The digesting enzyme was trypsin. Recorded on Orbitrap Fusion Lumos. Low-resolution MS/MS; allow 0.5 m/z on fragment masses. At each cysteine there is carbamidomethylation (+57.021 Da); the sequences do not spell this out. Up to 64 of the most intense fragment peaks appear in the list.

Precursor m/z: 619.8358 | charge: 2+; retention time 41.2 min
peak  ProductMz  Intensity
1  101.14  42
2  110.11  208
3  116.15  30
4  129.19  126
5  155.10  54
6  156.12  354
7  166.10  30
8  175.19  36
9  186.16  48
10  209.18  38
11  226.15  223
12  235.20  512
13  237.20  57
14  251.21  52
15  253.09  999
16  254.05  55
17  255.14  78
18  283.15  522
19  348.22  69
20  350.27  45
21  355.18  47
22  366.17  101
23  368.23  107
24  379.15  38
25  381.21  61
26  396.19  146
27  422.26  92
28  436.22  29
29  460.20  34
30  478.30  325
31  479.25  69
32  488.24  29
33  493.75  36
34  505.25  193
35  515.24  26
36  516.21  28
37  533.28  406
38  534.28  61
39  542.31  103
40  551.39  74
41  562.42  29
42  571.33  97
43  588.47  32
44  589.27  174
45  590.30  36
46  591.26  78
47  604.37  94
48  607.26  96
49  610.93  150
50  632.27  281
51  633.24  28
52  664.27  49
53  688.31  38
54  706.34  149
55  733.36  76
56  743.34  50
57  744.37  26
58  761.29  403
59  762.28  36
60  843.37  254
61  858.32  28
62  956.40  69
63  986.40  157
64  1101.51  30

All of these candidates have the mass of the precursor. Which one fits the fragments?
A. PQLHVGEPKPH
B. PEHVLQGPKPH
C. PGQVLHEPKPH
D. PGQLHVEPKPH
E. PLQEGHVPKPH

D. The b and y ion matches total 14 for A, 10 for B, 16 for C, 20 for D and 11 for E.

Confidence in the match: high
Labelled peaks: imm. H at 110.11; b2 at 155.10; y1 at 156.12; y2-H2O at 235.20; y2 at 253.09; a3 at 255.14; b3 at 283.15; a4 at 368.23; b4-NH3 at 379.15; y3 at 381.21; b4 at 396.19; y7(2+) at 422.26; y4-H2O at 460.20; y4 at 478.30; y4 iso1 at 479.25; a5 at 505.25; b5-H2O at 515.24; b5-NH3 at 516.21; b5 at 533.28; b5 iso1 at 534.28; b10(2+) at 542.31; y10(2+) at 571.33; y5-H2O at 589.27; a6 at 604.37; y5 at 607.26; precursor-H2O(2+) at 610.93; b6 at 632.27; b6 iso1 at 633.24; y6-H2O at 688.31; y6 at 706.34; a7 at 733.36; b7-H2O at 743.34; b7 at 761.29; b7 iso1 at 762.28; y7 at 843.37; b8 at 858.32; y8 at 956.40; b9 at 986.40